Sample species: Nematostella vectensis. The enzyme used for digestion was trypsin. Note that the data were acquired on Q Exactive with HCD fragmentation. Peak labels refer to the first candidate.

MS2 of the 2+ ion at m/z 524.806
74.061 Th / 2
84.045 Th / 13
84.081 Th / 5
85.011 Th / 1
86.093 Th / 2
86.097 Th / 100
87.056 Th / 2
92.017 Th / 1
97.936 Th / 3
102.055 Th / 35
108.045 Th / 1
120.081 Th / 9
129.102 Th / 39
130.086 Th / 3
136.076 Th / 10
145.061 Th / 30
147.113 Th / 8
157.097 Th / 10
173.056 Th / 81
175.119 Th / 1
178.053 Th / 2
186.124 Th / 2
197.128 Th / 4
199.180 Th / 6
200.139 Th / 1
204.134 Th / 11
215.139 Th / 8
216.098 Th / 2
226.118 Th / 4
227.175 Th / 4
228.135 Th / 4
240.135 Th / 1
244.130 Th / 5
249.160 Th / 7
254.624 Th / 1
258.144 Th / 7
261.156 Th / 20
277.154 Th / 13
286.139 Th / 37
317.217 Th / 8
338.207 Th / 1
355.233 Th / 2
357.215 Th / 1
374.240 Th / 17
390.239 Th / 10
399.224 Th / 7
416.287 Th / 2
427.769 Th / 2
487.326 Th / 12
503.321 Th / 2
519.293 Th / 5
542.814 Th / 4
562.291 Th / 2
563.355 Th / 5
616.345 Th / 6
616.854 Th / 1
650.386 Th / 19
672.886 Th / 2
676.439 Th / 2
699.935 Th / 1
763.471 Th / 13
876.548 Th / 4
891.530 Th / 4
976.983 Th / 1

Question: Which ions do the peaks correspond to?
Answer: {"y1": 147.113, "y2": 261.156, "y3": 374.240, "y4": 487.326, "y5": 650.386, "y6": 763.471, "y7": 876.548, "b1": 173.056, "b2": 286.139, "b3": 399.224, "b4": 562.291, "y1-H2O": 129.102, "y1-NH3": 130.086, "y2-NH3": 244.130, "y3-NH3": 357.215, "a1": 145.061, "a2": 258.144, "int. LL-CO": 199.180, "int. LN-CO": 200.139, "int. LL": 227.175, "int. LN": 228.135, "int. LY-CO": 249.160, "int. LY": 277.154, "int. LLY": 390.239, "int. LLYL": 503.321, "immonium E-H2O": 84.045, "immonium K-NH3": 84.081, "immonium L/I": 86.097, "immonium N": 87.056, "immonium E": 102.055, "immonium Y": 136.076}

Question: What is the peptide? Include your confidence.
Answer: (+43.01)-ELLYLLNK (0.90)

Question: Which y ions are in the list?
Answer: y1, y2, y3, y4, y5, y6 and y7.

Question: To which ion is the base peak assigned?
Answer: The signal at m/z 86.097 corresponds to immonium L/I, namely the immonium ion of leucine or isoleucine.

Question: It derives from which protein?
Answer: Hypoxia up-regulated protein 1 (NEMVEDRAFT_v1g172038, A7SM46), residues 912 to 919.

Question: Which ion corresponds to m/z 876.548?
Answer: That's y7 at m/z 876.548, in other words the last 7 residues (LLYLLNK), charge 1+.